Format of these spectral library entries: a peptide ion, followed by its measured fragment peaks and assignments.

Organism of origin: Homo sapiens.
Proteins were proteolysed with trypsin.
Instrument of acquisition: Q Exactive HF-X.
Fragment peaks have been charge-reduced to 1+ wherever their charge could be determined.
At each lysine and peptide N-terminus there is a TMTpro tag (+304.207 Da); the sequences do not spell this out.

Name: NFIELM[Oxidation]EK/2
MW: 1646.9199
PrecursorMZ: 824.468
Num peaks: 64
110.072 40
120.081 16 immonium F
136.076 13
175.119 37
179.170 9
230.170 81
232.177 13
233.180 26
235.144 8
261.160 16
276.217 10
287.176 11
300.451 11
305.214 74 intact tag
323.225 64
334.241 8
340.211 12
348.257 16
388.288 20
390.304 10
391.263 8 a1
404.282 10
418.299 15
419.258 45 b1
420.242 13
451.321 88 y1
476.244 8
538.331 23 a2
552.369 11
566.328 47 b2
569.360 9
580.363 20 y2
639.401 7
651.416 13 a3
653.411 8
654.412 21
663.401 28 y3-CH4SO
679.410 40 b3
699.419 7
739.468 29
740.441 8
747.434 7
757.429 9
776.492 16
780.458 14 a4
808.454 75 b4
834.486 11
847.484 9
862.479 9
893.545 10 a5
905.528 24 y5-CH4SO
921.537 50 b5
1004.577 18 b6-CH4SO
1018.614 9 y6-CH4SO
1093.625 10
1133.621 13 b7-CH4SO
1354.764 9
1422.787 86
1427.807 97
1475.777 7
1486.792 38
1491.802 10
1492.795 24
1583.927 100
Confidence in the match: 0.99

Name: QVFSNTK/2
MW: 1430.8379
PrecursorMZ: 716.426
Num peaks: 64
110.072 14
120.081 4 immonium F
158.093 3
173.150 7
175.119 17
178.167 3
179.170 5
230.170 43
232.177 10
233.180 16
233.187 3
248.194 4
288.203 6
300.442 3
305.214 35 intact tag
322.241 6
323.225 17
373.220 20
376.253 3
388.288 12
404.283 3
405.279 21 a1
416.262 3
418.299 4
433.274 100 b1
447.290 3
451.320 41 y1
473.283 3
504.348 18 a2
532.343 58 b2
548.374 7
552.369 21 y2
596.305 3
651.416 9 a3
666.412 18 y3
679.411 37 b3
735.434 3 y4-H2O
738.448 5 a4
740.373 5
745.392 3
748.432 3 b4-H2O
753.444 32 y4
766.443 15 b4
783.470 3
842.454 4
852.490 5 a5
862.478 3 b5-H2O
880.486 21 b5
900.512 34 y5
953.539 3 a6
981.529 9 b6
999.586 21 y6
1110.612 3
1127.641 10
1199.675 6
1202.685 7
1241.680 4
1252.701 3
1253.687 21
1257.700 20
1270.711 77
1276.728 99
1413.826 7
1431.847 63 precursor
Confidence in the match: 0.99

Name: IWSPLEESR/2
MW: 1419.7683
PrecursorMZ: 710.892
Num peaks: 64
110.072 19
112.087 3 immonium R-NH3
120.081 5
158.093 6 y1-NH3
159.092 3 immonium W
175.119 19 y1
183.149 7
211.144 5
230.171 14
232.177 3
233.180 7
245.125 6 y2-NH3
262.151 30 y2
276.217 7
300.440 4
305.214 30 intact tag
323.225 13
340.187 7 int PLE
348.257 7
388.289 8
390.304 16 a1
391.193 11 y3
403.300 4
404.286 4
406.299 13
418.299 38 b1
421.310 7
451.320 7
469.230 5 int PLEE
517.368 5
519.347 8
556.260 3 int PLEES
602.384 4
604.380 7 b2
654.428 6
670.341 3
673.400 5 b3-H2O
678.915 8
691.411 14 b3
695.442 3
713.348 7 y6-NH3
730.374 14 y6
749.451 3
817.406 7 y7
901.549 4 b5
935.517 7
939.527 3
952.545 7
1003.484 23 y8
1116.563 3
1182.688 2
1191.614 4
1195.685 8
1200.696 12
1229.617 3
1234.639 3
1242.617 12
1245.623 8
1248.639 5
1259.639 72
1264.654 100
1288.632 4
1292.706 4
1420.775 31 precursor
Confidence in the match: 0.99

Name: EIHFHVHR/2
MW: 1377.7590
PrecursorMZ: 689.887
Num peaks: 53
110.072 30 immonium H
116.071 5
118.158 5
144.913 6
155.093 6
158.093 9 y1-NH3
175.119 41 y1
175.164 5
230.170 6
231.457 5
252.146 14
277.755 6
279.348 5
295.152 14 y2-NH3
300.438 13
300.452 13
308.560 5
312.178 19 y2
323.225 8
326.341 6
343.165 5
358.218 5
361.934 6
404.182 7
406.263 7 a1
411.246 6 y3
423.627 6
434.258 15 b1
470.770 10
484.766 9 b5²⁺
547.343 10 b2
548.307 6 y4
628.016 5
671.331 6
684.402 14 b3
692.959 7
695.373 9 y5
743.873 6
831.470 16 b4
832.433 9 y6
891.807 6
940.523 6
945.517 20 y7
968.530 10 b5
1199.622 7
1200.602 10
1204.631 8
1206.627 9
1217.629 100
1221.643 27
1223.647 87
1246.287 5
1378.771 45 precursor
Confidence in the match: 0.99

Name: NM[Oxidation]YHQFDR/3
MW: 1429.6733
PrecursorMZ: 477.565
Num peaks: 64
110.072 100 immonium H
112.087 6 immonium R-NH3
113.071 6
115.087 5
116.071 5
120.081 7 immonium F
136.076 43 immonium Y
155.093 5
158.092 9 y1-NH3
166.114 10
175.119 68 y1
179.170 3
209.957 3
209.966 11
230.170 11
231.113 4
233.180 5
266.125 7 int HQ
273.119 5 y2-NH3
290.146 4 y2
305.214 10 intact tag
323.224 30
331.220 4
334.151 4
351.669 9 y5²⁺
387.715 4
391.264 6 a1
401.712 4
419.257 34 b1
437.214 18 y3
451.322 5
502.294 20 b2-CH4SO
522.800 4
547.263 6 y4-H2O
548.246 8 y4-NH3
565.273 30 y4
566.297 4 b2
603.841 5
637.363 8
647.443 4
665.359 14 b3-CH4SO
702.332 29 y5
793.489 5
794.487 14
797.497 10
799.504 13
865.396 9 y6
948.432 6 y7-CH4SO
1018.578 5
1044.532 8
1056.574 4
1058.574 5
1070.543 3
1108.639 9
1110.634 5
1118.662 3
1120.670 8
1122.670 6
1211.689 23
1269.775 10
1275.791 16
1366.683 7
1366.813 10
1430.912 9
Confidence in the match: 0.99

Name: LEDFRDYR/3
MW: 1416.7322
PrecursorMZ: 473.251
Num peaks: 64
110.072 3
112.087 6 immonium R-NH3
113.071 2
115.052 2
115.087 6
116.071 4
120.081 27 immonium F
136.076 11 immonium Y
144.079 2
157.108 2 y1-H2O
158.092 8 y1-NH3
175.119 23 y1
190.098 4
206.093 5
229.168 2
230.171 2
235.108 2
251.103 2
255.109 2
287.150 10
303.145 2
304.177 4 int FR
305.214 5 intact tag
321.156 9 y2-NH3
322.188 2
338.182 100 y2
347.219 12
390.304 3 a1
402.177 3
418.299 8 b1
419.204 28 int DFR
436.183 2 y3-NH3
453.209 8 y3
534.231 2 int DFRD
547.342 4 b2
550.261 3
554.272 4
582.267 2 int FRDY
592.284 9 y4-NH3
599.294 2
600.277 5
609.311 2 y4
662.369 17 b3
696.346 3
697.330 2
739.352 9 y5-NH3
756.379 51 y5
804.401 2
848.445 2
853.461 2
854.380 3 y6-NH3
871.405 2 y6
902.403 2
919.430 2
920.430 4
923.443 3
925.447 3
940.416 2
983.423 5 y7-NH3
1080.566 4 b6
1096.507 2
1239.579 2
1256.603 4
1260.615 3
Confidence in the match: 0.99